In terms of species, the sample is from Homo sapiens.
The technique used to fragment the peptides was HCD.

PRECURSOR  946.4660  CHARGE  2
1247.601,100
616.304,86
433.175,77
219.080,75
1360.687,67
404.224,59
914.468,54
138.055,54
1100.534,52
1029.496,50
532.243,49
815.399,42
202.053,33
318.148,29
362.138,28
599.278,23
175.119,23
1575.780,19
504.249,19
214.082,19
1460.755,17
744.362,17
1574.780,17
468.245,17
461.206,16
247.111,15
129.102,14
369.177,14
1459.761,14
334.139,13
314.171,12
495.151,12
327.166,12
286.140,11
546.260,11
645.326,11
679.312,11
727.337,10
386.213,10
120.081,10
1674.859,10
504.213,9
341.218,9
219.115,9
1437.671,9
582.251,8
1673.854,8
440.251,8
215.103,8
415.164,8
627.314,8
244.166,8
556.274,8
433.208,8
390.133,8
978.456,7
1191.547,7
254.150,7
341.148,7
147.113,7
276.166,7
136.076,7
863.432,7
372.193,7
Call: AM(+15.99)VDVIFADVAQPDQTR
Confidence: 0.99
PTMs: oxidation on M2 | Chemical formula: C81H130N22O28S | Theoretical neutral mass: 1890.9146 Da | Bond coverage: 14 of 16 | Species: Homo sapiens
Annotation:
m/z 1247.601: y11
m/z 616.304: y5
m/z 433.175: b4
m/z 219.080: b2
m/z 1360.687: y12
m/z 404.224: y3
m/z 914.468: y8
m/z 1100.534: y10
m/z 1029.496: y9
m/z 532.243: b5
m/z 815.399: y7
m/z 318.148: b3
m/z 362.138: internal M(+15.99)VD
m/z 599.278: y5-NH3
m/z 175.119: y1
m/z 1575.780: y14 13C
m/z 504.249: a5
m/z 1460.755: y13 13C
m/z 744.362: y6
m/z 1574.780: y14
m/z 468.245: b5-CH4SO
m/z 461.206: internal M(+15.99)VDV
m/z 247.111: internal M(+15.99)V
m/z 369.177: b4-CH4SO
m/z 1459.761: y13
m/z 334.139: internal FAD
m/z 314.171: internal VDV
m/z 286.140: internal ADV
m/z 645.326: b6
m/z 727.337: y6-NH3
m/z 386.213: y3-H2O
m/z 120.081: imm. F
m/z 1674.859: y15 13C
m/z 219.115: internal M(+15.99)V-CO
m/z 1673.854: y15
m/z 215.103: internal VD
m/z 415.164: b4-H2O
m/z 627.314: b6-H2O
m/z 433.208: internal FADV
m/z 978.456: b9
m/z 254.150: b3-CH4SO
m/z 341.148: internal QPD
m/z 276.166: y2
m/z 863.432: b8